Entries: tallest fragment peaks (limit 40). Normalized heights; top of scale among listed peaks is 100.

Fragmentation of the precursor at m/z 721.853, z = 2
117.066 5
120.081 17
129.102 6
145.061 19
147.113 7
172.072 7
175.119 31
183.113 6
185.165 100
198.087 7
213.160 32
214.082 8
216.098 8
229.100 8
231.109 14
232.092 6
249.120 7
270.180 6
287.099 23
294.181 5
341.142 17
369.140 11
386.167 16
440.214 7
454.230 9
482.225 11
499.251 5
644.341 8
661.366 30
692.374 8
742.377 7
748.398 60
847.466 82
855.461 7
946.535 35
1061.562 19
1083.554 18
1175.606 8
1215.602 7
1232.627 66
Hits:
1) SGSQPMLTFEAFK: 90%
PTMs: none | Elemental formula: C65H99N15O20S | Theoretical neutral mass: 1441.6912 Da | Cleavages seen: 7 of 12 | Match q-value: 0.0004 | Precursor neutral mass: 1441.691 Da
Fragment annotation:
147.113,y1+
294.181,y2+
742.377,y6+
855.461,y7+
1083.554,y9+
145.061,b2+
232.092,b3+
129.102,y1-H2O+
214.082,b3-H2O+
117.066,a2+
120.081,immonium F

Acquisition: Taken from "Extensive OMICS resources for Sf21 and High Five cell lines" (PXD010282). Species listed for the study: Spodoptera frugiperda and Trichoplusia ni. Conditions of this sample: strain: Sf21; material: cells; extract: tryptic peptides, high pH reversed-phase prefractionated; method: MaxQuant Andromeda peak list, HCD FTMS. The digestion used trypsin. Fragment m/z values are singly charged equivalents where a charge could be assigned, and as recorded otherwise.